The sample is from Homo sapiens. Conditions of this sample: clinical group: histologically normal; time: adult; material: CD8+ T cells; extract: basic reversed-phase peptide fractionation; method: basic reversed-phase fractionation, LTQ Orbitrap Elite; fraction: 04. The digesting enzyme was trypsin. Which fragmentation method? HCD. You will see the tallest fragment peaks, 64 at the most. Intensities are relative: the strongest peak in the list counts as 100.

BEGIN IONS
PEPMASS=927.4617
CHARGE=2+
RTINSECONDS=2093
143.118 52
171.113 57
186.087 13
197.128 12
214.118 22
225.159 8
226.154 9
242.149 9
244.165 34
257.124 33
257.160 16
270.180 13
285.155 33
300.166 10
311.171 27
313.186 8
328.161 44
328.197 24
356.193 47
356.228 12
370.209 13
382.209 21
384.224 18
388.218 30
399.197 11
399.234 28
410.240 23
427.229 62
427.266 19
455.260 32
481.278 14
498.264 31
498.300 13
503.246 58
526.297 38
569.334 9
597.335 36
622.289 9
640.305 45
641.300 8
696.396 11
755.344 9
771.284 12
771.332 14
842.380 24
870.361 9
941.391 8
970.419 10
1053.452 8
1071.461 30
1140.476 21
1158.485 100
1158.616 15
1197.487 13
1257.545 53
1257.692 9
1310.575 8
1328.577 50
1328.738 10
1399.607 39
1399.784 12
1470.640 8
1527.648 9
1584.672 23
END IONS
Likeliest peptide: AVVGGAAAVSTQAMHN[+0.9840]GSPK
Reliability: 0.99
Modified residues: deamidation on N16
Calculated monoisotopic mass: 1852.9101 Da
Cleavages seen: 12 of 19
Organism: Homo sapiens
Stretches of unproven order: A1-V2, S10-Q12, A13-M14, G17-S18, P19-K20
Ion assignments: y2+ +PK at 244.165; y4+ +GS at 388.218; y5+ +N[+0.9840] at 503.246; y6+ +H at 640.305; y8+ +AM at 842.380; b2+ +AV at 171.113; b3+ +V at 270.180; b5+ +GG at 384.224; b6+ +A at 455.260; b7+ +A at 526.297; b8+ +A at 597.335; b9+ +V at 696.396; y2-H2O+ at 226.154; y3-H2O+ at 313.186; y4-H2O+ at 370.209; y6-H2O+ at 622.289; a2+ at 143.118; a5+ at 356.228; a6+ at 427.266; a7+ at 498.300; internal GGA at 186.087; internal VGG at 214.118; internal AAV at 242.149; internal GGAA at 257.124; internal VGGA at 285.155